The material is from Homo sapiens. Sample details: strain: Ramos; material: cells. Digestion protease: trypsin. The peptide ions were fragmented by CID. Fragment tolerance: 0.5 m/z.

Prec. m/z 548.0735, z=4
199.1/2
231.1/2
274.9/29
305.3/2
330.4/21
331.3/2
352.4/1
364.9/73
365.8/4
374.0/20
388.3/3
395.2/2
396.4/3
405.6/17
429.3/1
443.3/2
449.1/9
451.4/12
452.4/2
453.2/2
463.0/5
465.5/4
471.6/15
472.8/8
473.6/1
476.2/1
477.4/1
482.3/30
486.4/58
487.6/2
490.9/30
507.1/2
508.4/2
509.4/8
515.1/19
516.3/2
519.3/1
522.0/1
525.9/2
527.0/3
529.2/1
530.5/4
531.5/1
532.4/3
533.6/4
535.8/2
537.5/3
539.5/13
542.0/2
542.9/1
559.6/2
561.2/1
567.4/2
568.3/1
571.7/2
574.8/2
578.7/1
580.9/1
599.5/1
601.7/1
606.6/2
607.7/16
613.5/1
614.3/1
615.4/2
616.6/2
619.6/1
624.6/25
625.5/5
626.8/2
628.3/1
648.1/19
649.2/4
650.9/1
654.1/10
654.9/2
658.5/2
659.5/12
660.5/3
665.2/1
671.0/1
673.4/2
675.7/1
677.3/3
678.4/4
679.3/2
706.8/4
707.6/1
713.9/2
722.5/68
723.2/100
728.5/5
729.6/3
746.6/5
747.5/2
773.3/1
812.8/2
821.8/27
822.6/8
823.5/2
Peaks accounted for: 451.4 is y1 +K(tmtpro) | 274.9 is y2(2+) +P | 746.6 is y4 +PT | 374.0 is y4(2+) | 515.1 is y9(3+) | 654.1 is y12(3+) +PYR | 624.6 is b8(2+) | 449.1 is b9(3+) +P | 722.5 is b10(2+) +V | 482.3 is b10(3+) | 821.8 is b12(2+) +PT | 728.5 is y4-H2O | 452.4 is y1+i | 729.6 is y4-H2O+i | 747.5 is y4+i
Best candidate: DDPYRPAK(tmtpro)PVPTPK(tmtpro)
Posterior probability: 0.99
Not ruled out: none in contention
Theoretical neutral mass: 2188.2501 Da
Mass error: +6.7 ppm
Bonds covered: 7 of 13
From protein: Serine/threonine-protein kinase RIO3 (RIOK3, O14730)
Protein's organism: Homo sapiens
Measured neutral mass: 2188.265 Da
Residues whose order the peaks leave open: P3-R5, P6-K8, P11-T12